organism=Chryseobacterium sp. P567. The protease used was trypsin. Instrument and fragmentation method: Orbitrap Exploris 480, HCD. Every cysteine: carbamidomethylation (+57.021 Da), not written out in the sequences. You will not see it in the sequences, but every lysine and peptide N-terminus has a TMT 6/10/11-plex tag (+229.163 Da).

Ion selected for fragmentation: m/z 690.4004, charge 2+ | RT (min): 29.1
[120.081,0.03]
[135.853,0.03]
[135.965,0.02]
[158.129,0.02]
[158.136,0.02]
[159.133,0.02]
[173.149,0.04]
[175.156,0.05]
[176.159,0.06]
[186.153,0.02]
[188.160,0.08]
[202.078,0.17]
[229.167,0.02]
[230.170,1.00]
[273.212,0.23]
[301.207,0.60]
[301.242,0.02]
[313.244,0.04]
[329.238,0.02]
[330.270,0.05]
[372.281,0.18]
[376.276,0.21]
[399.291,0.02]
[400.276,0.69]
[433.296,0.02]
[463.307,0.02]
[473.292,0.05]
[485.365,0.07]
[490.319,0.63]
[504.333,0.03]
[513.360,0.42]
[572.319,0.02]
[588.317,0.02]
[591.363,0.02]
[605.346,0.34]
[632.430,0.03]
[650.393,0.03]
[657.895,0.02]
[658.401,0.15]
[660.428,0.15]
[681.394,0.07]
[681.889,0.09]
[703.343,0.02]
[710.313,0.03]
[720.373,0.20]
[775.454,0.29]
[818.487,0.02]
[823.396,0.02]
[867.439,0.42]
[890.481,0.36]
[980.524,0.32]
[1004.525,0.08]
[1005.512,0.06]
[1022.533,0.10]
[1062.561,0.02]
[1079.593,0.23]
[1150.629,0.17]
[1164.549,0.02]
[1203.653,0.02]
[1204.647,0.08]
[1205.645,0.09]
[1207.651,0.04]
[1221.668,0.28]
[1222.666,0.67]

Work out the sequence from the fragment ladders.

Neutral precursor mass: 1378.786 Da, from m/z 690.4004 at charge 2+.

y ladder (C-terminus first), start = water + proton (19.018):
y1 376.276: +357.258 = K(+229.16)
y2 490.319: +114.043 = N
y3 605.346: +115.027 = D
y4 720.373: +115.027 = D
y5 867.439: +147.066 = F
y6 980.524: +113.085 = L/I
y7 1079.593: +99.069 = V
From: last y ion; to: whole peptide (MH+); difference: 300.20 = A with the terminal +229.16

b ions read from the N-terminal end; the starting point is a proton (1.007):
b1 301.207: +300.200 = A with the terminal +229.16
b2 400.276: +99.069 = V
b3 513.360: +113.084 = L/I
b4 660.428: +147.068 = F
b5 775.454: +115.026 = D
b6 890.481: +115.027 = D
b7 1004.525: +114.044 = N
Step from the last b ion to MH+ less water: 357.26 = K(+229.16)

Sequence matched: AVIFDDNK (theoretical mass 1378.786 Da). Telling L from I takes more than these masses.

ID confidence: very high, 99%
Identified fragments:
376.276: y1+
490.319: y2+
605.346: y3+
720.373: y4+
867.439: y5+
980.524: y6+
1079.593: y7+
301.207: b1+
400.276: b2+
513.360: b3+
660.428: b4+
775.454: b5+
890.481: b6+
1004.525: b7+
473.292: y2-NH3+
588.317: y3-NH3+
703.343: y4-NH3+
1062.561: y7-NH3+
273.212: a1+
372.281: a2+
485.365: a3+
632.430: a4+
681.394: precursor-H2O++
681.889: precursor-NH3++
120.081: imm F
230.170: cleaved tag